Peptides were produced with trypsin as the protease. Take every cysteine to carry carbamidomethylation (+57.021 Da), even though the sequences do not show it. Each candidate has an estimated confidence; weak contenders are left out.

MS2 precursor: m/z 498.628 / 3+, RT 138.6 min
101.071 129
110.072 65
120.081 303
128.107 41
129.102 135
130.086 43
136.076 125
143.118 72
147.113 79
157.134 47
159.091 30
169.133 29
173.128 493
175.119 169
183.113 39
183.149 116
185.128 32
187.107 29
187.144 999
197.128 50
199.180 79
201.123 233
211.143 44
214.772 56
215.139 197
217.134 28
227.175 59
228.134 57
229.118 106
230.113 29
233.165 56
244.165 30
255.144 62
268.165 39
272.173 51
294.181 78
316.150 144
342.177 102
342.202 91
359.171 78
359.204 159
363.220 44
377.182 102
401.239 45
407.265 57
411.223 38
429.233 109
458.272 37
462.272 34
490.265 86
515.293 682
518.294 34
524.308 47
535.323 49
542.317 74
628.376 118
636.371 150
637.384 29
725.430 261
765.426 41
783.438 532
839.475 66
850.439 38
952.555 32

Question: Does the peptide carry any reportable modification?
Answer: Negative.

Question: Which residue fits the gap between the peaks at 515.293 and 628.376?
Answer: The gap comes to 113.083. The residue that fits is leucine or isoleucine (L/I), residue mass 113.084.

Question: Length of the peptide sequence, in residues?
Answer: It contains 14 residues.

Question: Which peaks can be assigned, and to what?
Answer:
175.119: y1 +R
359.204: y3 +PS
458.272: y4 +V
515.293: y5 +G
628.376: y6 +L
725.430: y7 +P
363.220: y7^2
839.475: y8 +N
952.555: y9 +L
201.123: b2 +TV
316.150: b3 +D
429.233: b4 +I
542.317: b5 +I
342.177: y3-NH3
183.113: b2-H2O
411.223: b4-H2O
524.308: b5-H2O
173.128: a2
401.239: a4
268.165: internal PLG
342.202: internal DII

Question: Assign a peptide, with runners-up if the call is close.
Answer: TVDIILNPLGVPSR - 0.95